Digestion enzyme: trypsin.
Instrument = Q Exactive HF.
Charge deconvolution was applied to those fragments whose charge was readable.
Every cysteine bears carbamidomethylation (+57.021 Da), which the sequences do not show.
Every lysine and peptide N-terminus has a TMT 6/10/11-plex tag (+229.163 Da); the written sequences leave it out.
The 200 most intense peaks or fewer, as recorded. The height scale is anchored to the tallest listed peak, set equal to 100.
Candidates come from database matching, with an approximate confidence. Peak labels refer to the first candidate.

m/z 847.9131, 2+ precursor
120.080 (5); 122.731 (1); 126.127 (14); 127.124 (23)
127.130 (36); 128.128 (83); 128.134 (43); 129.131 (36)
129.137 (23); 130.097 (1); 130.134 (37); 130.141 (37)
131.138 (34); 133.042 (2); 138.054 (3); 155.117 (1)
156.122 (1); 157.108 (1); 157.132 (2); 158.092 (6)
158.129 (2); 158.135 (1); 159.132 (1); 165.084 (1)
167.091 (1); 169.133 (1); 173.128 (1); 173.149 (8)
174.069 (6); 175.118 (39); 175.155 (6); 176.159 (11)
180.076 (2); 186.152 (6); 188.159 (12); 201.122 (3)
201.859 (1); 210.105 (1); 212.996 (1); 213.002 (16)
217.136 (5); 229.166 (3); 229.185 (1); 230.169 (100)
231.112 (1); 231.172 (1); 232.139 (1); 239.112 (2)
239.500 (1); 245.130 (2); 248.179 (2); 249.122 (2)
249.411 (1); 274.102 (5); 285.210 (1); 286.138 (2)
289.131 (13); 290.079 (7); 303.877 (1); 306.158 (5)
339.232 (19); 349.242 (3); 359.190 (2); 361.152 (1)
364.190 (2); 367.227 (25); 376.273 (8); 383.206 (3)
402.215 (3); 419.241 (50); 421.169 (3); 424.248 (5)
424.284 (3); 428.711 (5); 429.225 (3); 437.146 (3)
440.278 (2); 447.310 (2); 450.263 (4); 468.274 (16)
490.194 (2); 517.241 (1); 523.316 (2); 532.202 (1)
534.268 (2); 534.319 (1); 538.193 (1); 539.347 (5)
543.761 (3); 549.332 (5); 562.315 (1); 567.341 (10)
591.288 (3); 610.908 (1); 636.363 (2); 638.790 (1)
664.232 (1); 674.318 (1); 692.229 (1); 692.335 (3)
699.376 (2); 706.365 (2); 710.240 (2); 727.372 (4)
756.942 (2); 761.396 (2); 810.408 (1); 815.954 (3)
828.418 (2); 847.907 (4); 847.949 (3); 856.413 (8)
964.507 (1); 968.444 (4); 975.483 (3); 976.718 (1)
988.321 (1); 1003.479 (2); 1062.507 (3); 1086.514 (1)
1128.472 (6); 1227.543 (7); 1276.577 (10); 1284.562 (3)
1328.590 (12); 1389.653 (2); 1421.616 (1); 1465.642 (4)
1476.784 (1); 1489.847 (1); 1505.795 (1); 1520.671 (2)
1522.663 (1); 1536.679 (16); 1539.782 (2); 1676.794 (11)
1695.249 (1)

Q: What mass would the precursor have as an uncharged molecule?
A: Mass (neutral) 1693.812 Da, computed as (m/z − 1.00728) × 2.

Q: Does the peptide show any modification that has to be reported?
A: No.

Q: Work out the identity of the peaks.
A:
immonium F: 120.080
reporter ion: 126.127
reporter ion: 127.124
reporter ion: 127.130
reporter ion: 128.128
reporter ion: 128.134
reporter ion: 129.131
reporter ion: 129.137
reporter ion: 130.134
reporter ion: 130.141
reporter ion: 131.138
immonium C(cam): 133.042
y1-H2O: 157.108
y1-NH3: 158.092
internal TV-CO: 173.128
y1: 175.118
internal TV: 201.122
internal IM-CO: 217.136
intact tag: 230.169
internal FT-H2O: 231.112
intact tag+i: 231.172
internal IM: 245.130
internal FT: 249.122
internal TGD: 274.102
internal GDI: 286.138
y2-NH3: 289.131
internal CE: 290.079
y2: 306.158
a1: 339.232
internal TVC: 361.152
b1: 367.227
y3-NH3: 402.215
y3: 419.241
internal FTGD: 421.169
internal CEF: 437.146
a2: 440.278
b2-H2O: 450.263
b2: 468.274
internal TVCE: 490.194
y4-NH3: 517.241
y4: 534.268
internal CEFT: 538.193
a3: 539.347
b7-H2O²⁺: 543.761
b3-H2O: 549.332
b3: 567.341
y5: 591.288
b9²⁺: 638.790
y6-H2O: 674.318
y6: 692.335
a4: 699.376
b4: 727.372
a5: 828.418
prec²⁺: 847.907
b5: 856.413
y8: 968.444
a6: 975.483
b6: 1003.479
b7-H2O: 1086.514
y9: 1128.472
y10: 1227.543
b9: 1276.577
y11: 1328.590
b10: 1389.653

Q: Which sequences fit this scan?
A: HTVCEFTGDIMR
Probability correct: 99%
Alternatives: none